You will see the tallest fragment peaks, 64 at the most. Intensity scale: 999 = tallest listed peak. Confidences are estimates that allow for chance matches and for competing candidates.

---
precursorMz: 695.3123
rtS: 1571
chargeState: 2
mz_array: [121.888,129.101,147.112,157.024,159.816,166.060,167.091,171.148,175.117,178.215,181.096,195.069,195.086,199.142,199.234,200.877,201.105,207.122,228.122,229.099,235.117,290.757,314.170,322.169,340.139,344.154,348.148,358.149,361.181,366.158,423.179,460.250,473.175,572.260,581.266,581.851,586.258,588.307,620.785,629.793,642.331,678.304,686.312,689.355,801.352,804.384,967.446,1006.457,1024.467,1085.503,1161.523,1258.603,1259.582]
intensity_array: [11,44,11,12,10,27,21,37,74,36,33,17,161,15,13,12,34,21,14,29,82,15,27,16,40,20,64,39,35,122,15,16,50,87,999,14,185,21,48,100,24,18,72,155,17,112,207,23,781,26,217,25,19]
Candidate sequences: {"MPHGYDTQVGER": "99%"}
Precursor mass error: -3.1 ppm; Backbone bonds with an ion: 10 of 11; Neutral mass: 1388.610 Da; Residues whose order the peaks leave open: G10-E11
Peak assignments:
167.091 → int(HG-CO)
175.117 → y1
195.086 → int(HG)
201.105 → a2
207.122 → int(PH-CO)
229.099 → b2
235.117 → int(PH)
344.154 → y3-NH3
348.148 → b3-H2O
358.149 → int(HGY)
361.181 → y3
366.158 → b3
423.179 → b4
460.250 → y4
473.175 → int(HGYD)
572.260 → y10-H2O(2+)
581.266 → y10(2+)
588.307 → y5
620.785 → y11-H2O(2+)
629.793 → y11(2+)
686.312 → p-H2O(2+)
689.355 → y6
804.384 → y7
967.446 → y8
1006.457 → y9-H2O
1024.467 → y9
1161.523 → y10

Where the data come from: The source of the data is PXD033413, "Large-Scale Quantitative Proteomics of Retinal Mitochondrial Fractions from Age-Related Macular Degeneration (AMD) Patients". The sample derives from Homo sapiens. Sample conditions: material: retinal pigment epithelium, organelle-enriched fraction; clinical group: no AMD (Minnesota Grading System stage 1). Digested with trypsin. Acquired on Orbitrap Fusion Lumos.